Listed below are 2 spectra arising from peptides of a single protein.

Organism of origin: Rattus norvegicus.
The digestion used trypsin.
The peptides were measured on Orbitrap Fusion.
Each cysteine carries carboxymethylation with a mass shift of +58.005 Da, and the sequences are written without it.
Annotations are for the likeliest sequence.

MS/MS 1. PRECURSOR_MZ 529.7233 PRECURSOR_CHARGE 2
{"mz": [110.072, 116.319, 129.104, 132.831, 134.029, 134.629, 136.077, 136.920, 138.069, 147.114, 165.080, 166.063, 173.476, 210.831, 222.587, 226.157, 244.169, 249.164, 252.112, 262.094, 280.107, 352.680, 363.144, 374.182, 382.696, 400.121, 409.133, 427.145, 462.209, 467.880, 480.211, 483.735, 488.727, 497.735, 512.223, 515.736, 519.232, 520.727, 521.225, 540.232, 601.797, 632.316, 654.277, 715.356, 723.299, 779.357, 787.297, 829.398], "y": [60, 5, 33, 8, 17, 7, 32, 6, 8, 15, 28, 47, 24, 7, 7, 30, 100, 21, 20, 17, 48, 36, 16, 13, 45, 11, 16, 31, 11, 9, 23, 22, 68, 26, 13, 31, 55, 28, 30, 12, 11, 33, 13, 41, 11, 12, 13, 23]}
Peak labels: 147.114 = y1 +K; 244.169 = y2 +P; 462.209 = y4 +GC; 519.232 = y5 +G; 632.316 = y6 +L; 779.357 = y7 +M[Oxidation]; 166.063 = b1 +[Formyl]-H; 280.107 = b2 +N; 427.145 = b3 +M[Oxidation]; 540.232 = b4 +L; 654.277 = b6 +GG; 129.104 = y1-H2O; 226.157 = y2-H2O; 715.356 = y7-CH4SO; 829.398 = y8-CH4SO; 262.094 = b2-H2O; 363.144 = b3-CH4SO; 409.133 = b3-H2O; 138.069 = a1; 252.112 = a2; 497.735 = prec-CH4SO++; 520.727 = prec-H2O++; 110.072 = Imm-H; 521.225 = prec-H2O++ iso1
Best match: [Formyl]-HNM[Oxidation]LGGCPK (0.90)

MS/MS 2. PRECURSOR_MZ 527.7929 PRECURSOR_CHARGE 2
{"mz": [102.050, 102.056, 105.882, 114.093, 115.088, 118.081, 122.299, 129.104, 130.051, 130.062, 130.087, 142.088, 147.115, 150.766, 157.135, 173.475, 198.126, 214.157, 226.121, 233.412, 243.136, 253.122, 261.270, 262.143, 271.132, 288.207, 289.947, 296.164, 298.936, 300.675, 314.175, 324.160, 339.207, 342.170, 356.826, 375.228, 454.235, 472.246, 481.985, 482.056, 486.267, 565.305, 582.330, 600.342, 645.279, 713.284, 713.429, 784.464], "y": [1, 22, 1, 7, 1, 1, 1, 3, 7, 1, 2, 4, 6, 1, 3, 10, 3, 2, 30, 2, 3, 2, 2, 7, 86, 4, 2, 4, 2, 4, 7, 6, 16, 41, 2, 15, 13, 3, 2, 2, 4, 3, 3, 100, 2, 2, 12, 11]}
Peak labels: 147.115 = y1 +K; 262.143 = y2 +D; 375.228 = y3 +I; 600.342 = y5 +PQ; 300.675 = y5++; 713.429 = y6 +I; 784.464 = y7 +A; 142.088 = b1 +[Formyl]-I; 271.132 = b2 +E; 342.170 = b3 +A; 129.104 = y1-H2O; 130.087 = y1-NH3; 486.267 = y4-NH3; 582.330 = y5-H2O; 253.122 = b2-H2O; 324.160 = b3-H2O; 114.093 = a1; 243.136 = a2; 314.175 = a3; 198.126 = int. PQ-CO; 226.121 = int. PQ; 339.207 = int. IPQ; 454.235 = int. PQID; 102.056 = Imm-E
Best match: [Formyl]-IEAIPQIDK (0.85)

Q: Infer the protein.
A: Glutathione S-transferase class-mu 26 kDa isozyme (P08515, Schistosoma japonicum).

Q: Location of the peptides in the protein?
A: HNMLGGCPK (79-87), IEAIPQIDK (183-191).

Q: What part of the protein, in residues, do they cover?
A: They cover 8% of the protein, 18 of its 218 residues.